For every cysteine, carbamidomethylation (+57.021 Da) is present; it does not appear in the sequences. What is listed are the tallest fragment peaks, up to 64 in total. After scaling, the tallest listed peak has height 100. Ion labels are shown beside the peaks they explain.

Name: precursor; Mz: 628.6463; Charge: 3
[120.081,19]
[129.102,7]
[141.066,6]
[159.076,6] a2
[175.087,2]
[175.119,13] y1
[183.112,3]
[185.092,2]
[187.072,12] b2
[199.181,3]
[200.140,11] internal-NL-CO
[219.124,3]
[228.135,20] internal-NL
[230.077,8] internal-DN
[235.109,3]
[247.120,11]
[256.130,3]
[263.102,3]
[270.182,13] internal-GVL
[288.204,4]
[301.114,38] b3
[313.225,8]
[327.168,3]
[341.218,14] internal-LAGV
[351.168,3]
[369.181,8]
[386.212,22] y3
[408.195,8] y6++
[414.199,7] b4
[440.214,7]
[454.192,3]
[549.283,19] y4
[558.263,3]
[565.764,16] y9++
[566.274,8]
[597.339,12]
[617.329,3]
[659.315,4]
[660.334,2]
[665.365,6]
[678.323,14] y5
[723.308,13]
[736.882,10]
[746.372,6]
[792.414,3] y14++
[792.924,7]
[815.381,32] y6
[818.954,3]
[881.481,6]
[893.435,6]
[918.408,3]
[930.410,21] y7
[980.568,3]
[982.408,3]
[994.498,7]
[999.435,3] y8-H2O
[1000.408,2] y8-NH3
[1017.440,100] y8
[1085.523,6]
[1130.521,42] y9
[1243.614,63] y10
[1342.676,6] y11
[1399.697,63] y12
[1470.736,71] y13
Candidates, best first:
1. ADNLAGVLISDHEYPNR	0.99
PTMs: none | Elemental formula: C81H126N24O28 | Intensity explained: 75% | Observed mass: 1882.917 Da

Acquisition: Organisms in this study: Spodoptera frugiperda and Trichoplusia ni. Experimental condition: strain: High Five; material: cells; extract: tryptic peptides, high pH reversed-phase prefractionated; method: MaxQuant Andromeda peak list, HCD FTMS. The sample was digested using trypsin. Note that fragments of known charge are reported as if singly charged.